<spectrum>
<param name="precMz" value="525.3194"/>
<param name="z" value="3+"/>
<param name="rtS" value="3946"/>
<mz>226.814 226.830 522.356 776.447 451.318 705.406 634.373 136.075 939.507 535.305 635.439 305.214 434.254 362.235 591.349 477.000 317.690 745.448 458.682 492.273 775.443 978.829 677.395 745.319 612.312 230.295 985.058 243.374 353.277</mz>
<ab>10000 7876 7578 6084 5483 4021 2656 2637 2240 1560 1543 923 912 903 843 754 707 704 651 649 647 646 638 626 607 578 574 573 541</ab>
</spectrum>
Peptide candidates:
- [TMTpro]-Q[Deamidated]TVAAYIAK[TMTpro] | 0.99
PTMs: a TMTpro tag on the N-terminus, deamidation on Q1 and a TMTpro tag on K9
Error: -0.6 ppm
Explained intensity: 56%
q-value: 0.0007
Neutral mass: 1572.936 Da
Annotation:
136.075 → imm. Y
305.214 → tag ion
434.254 → b1
451.318 → y1
522.356 → y2
535.305 → b2
634.373 → b3
635.439 → y3
705.406 → b4
776.447 → b5
939.507 → b6

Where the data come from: The protease here was trypsin. Spectra were acquired on Orbitrap Fusion Lumos.